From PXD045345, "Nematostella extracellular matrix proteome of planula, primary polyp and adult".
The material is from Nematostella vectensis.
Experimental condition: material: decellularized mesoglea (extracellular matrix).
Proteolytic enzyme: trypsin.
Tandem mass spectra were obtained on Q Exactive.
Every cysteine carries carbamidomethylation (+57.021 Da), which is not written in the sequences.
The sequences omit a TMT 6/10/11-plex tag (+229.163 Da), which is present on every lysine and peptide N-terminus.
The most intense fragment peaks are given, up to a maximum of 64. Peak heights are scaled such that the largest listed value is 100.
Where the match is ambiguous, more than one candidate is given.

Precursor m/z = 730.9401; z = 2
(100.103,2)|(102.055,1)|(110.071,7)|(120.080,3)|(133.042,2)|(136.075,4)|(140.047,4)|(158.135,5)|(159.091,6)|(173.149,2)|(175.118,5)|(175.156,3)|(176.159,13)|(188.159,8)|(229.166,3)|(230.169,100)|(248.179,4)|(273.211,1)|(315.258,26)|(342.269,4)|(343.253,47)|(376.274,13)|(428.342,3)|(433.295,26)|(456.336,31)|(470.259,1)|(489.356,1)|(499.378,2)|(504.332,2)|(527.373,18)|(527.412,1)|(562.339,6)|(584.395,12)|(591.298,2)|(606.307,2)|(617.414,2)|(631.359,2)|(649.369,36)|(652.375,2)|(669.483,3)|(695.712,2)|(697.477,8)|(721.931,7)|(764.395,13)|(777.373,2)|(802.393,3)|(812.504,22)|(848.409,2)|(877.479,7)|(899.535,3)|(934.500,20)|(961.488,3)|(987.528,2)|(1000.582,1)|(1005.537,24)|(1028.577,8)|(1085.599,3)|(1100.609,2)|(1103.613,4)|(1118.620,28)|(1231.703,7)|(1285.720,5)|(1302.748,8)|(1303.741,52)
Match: ILAGLDSEGK
Reliability: confident
Modifications: only the fixed ones
Chemical formula: C59[13C]8H115N13[15N]2O20
Mass error: +0.3 ppm
Intensity explained: 73%
Bond coverage: 9 of 9
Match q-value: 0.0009
Taxon: Nematostella vectensis
Neutral mass: 1459.866 Da
Peptide ends: one end was not made by the enzyme
Residues the ladder does not order: none
What each peak is: y1 (376.274), y2 (433.295), y3 (562.339), y4 (649.369), y5 (764.395), y6 (877.479), y7 (934.500), y8 (1005.537), y9 (1118.620), b1 (343.253), b2 (456.336), b3 (527.373), b4 (584.395), b5 (697.477), b6 (812.504), b7 (899.535), b8 (1028.577), b9 (1085.599), y4-H2O (631.359), y8-H2O (987.528), y9-H2O (1100.609), a1 (315.258), a2 (428.342), a3 (499.378), a5 (669.483), a8 (1000.582), parent-H2O²⁺ (721.931), immonium E (102.055), tag ion (230.169)